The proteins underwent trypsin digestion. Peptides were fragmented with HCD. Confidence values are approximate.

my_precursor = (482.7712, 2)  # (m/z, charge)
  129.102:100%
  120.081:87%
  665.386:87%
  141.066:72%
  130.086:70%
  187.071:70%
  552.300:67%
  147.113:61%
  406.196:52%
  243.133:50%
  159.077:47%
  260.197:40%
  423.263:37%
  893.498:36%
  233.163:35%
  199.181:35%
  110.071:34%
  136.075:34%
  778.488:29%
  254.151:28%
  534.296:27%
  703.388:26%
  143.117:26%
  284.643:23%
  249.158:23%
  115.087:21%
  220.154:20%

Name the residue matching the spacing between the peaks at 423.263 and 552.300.
They sit 129.037 apart, and that matches glutamate (E) (residue mass 129.043).

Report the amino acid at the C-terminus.
Lysine (K)

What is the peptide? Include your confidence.
ADLIEYLK (confidence 0.99)

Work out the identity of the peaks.
- y1, 147.113
- y2, 260.197
- y3, 423.263
- y4, 552.300
- y5, 665.386
- y7, 893.498
- b2, 187.071
- y1-H2O, 129.102
- y1-NH3, 130.086
- y4-H2O, 534.296
- a2, 159.077
- int. IE, 243.133
- int. IEY, 406.196
- immonium Y, 136.075

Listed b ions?
b2.

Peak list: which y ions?
y1, y2, y3, y4, y5 and y7.

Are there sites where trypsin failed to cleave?
No missed sites.